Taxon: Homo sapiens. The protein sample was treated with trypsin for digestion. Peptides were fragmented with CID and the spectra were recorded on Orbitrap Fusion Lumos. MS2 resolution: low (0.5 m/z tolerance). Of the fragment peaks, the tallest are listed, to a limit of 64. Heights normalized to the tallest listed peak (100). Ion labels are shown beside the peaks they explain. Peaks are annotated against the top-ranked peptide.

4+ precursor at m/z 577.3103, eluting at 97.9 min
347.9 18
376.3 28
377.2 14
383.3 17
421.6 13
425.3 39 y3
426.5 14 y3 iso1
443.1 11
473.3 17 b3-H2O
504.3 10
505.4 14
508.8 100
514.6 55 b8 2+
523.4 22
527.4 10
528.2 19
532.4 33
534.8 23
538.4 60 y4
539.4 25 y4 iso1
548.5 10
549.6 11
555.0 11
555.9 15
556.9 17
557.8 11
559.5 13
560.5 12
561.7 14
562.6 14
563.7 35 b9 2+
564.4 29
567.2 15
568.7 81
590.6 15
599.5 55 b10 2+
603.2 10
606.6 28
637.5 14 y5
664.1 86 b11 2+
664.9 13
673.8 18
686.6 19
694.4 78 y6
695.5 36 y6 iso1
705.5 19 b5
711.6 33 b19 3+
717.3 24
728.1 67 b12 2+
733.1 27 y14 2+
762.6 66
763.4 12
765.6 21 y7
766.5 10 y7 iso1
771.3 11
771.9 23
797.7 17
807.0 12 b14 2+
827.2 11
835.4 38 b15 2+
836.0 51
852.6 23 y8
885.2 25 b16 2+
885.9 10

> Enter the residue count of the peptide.
20 residues in total.

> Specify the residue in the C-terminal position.
R (arginine).

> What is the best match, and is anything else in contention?
(tmt)-GFGVDHGQVAEQSAGVLHLR
Chance of being right: 99%
Lower-ranked matches: none in contention

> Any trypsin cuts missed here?
It has none.

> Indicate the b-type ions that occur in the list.
b5, b8, b9, b10, b11, b12, b14, b15, b16 and b19.

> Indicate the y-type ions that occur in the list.
y3, y4, y5, y6, y7, y8 and y14.